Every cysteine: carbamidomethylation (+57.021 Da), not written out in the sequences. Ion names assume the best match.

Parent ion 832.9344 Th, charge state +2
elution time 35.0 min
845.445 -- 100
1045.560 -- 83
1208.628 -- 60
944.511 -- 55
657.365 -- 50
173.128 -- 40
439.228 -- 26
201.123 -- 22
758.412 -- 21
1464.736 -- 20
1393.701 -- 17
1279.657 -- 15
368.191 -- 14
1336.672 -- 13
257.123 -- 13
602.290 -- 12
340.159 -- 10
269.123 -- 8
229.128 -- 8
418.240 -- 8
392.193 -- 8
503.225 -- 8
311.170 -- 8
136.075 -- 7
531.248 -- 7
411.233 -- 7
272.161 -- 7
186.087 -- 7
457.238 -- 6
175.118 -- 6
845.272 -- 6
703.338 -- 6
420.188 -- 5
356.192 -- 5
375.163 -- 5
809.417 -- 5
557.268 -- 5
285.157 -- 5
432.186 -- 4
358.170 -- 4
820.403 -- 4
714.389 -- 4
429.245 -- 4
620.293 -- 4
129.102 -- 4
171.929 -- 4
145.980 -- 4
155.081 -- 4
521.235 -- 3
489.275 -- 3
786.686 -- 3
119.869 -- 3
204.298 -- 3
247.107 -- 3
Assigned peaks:
imm(Y) 136.075
a2 173.128
y1 175.118
AGG internal 186.087
b2 201.123
AGGA internal 257.123
b3 272.161
VAGG internal 285.157
b4-H2O 311.170
b5-H2O 368.191
y4 418.240
a6 429.245
b6-H2O 439.228
b6 457.238
y5 489.275
b7-H2O 602.290
y7 657.365
b8-H2O 703.338
y8 758.412
y9 845.445
y10 944.511
y11 1045.560
y12 1208.628
y13 1279.657
y14 1336.672
y15 1393.701
y16 1464.736
Proposed peptide: TVAGGAYTVSTPAAAATR
Reliability: secure
Other possibilities: none found
Mods: none | Chemical formula: C71H117N21O25 | Error: +0.8 ppm | Residues the ladder does not order: T1-V2, P12-A13, A15-T17

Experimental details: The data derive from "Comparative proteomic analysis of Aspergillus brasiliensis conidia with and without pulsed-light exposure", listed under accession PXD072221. In terms of species, the sample is from Aspergillus brasiliensis CBS 101740. Sample details: strain: CBS 101740; material: conidia; treatment: pulsed light; dose: 1.24 J/cm2. The digest was prepared with trypsin. Instrument used: Q Exactive HF.